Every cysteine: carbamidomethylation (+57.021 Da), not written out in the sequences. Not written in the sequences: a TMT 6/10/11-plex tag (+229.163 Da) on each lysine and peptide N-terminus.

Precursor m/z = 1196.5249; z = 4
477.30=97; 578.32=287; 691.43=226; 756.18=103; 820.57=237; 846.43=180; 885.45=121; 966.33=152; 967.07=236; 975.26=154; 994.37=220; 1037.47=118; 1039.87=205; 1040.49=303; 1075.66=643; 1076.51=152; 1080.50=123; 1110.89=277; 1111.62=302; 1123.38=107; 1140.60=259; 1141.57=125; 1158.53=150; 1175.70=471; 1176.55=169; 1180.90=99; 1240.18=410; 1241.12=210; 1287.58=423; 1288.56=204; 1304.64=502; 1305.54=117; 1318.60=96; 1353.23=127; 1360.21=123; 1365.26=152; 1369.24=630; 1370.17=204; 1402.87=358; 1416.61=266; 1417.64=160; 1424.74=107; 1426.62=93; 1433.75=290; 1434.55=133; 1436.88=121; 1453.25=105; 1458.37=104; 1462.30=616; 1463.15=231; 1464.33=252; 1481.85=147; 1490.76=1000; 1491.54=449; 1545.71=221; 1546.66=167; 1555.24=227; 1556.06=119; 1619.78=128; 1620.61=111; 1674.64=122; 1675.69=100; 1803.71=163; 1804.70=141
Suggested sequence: ISS(+79.97)LSFTLEEEEEGGEEEEEAAM(+15.99)YEEEM(+15.99)EREEITTK 30%; IS(+79.97)SLSFTLEEEEEGGEEEEEAAM(+15.99)YEEEM(+15.99)EREEITTK 30%; ISSLS(+79.97)FTLEEEEEGGEEEEEAAM(+15.99)YEEEM(+15.99)EREEITTK 30%; ISSLSFT(+79.97)LEEEEEGGEEEEEAAM(+15.99)YEEEM(+15.99)EREEITTK 5%
Source protein: Protein FAM50A (FAM50A, Q14320)
Protein's organism: Homo sapiens
Fragment matches (best match):
y2: 477.30
y3: 578.32
y4: 691.43
y5 or y11^2: 820.57
b6-H3PO4: 846.43
y23^3: 994.37
y15^2: 1075.66
y26^3: 1123.38
b8-H2O: 1140.60
b8-H2O+i: 1141.57
b8: 1158.53
y17^2: 1175.70
y18^2: 1240.18
b9: 1287.58
b9+i: 1288.56
y19^2: 1304.64
b10-H3PO4: 1318.60
b22^2: 1353.23
y20-H2O^2: 1360.21
y20^2: 1369.24
b10: 1416.61
b10+i: 1417.64
y21-H2O^2: 1424.74
b23^2: 1426.62
y21^2: 1433.75
y22-H2O^2: 1453.25
y22^2: 1462.30
y23^2: 1490.76
b11: 1545.71
b11+i: 1546.66
y24^2: 1555.24
y25^2: 1619.78
b12: 1674.64
b12+i: 1675.69
b13: 1803.71
b13+i: 1804.70

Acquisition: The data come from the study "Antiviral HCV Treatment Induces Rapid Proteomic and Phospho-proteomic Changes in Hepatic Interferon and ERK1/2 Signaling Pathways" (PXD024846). Species sampled: Homo sapiens. The sample: material: liver biopsy; clinical group: chronic hepatitis C virus infection; treatment: before and after direct-acting antiviral therapy mixed in TMT plex. Acquisition was done on Orbitrap Fusion. Fragments were measured at unit resolution, so match them within 0.5 m/z.